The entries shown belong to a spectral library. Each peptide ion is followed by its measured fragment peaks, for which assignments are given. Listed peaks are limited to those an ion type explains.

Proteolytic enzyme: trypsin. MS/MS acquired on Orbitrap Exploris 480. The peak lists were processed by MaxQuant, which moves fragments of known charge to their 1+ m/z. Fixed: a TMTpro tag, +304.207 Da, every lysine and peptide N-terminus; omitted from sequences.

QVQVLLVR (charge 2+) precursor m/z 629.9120
<pre>
158.092 13 = y1-NH3
175.118 99 = y1
257.160 16 = y2-NH3
305.213 32 = tag ion
433.271 45 = b1
532.340 27 = b2
660.398 100 = b3
759.465 72 = b4
826.548 27 = y7
872.549 55 = b5
985.634 17 = b6
</pre>
Probability correct: 99%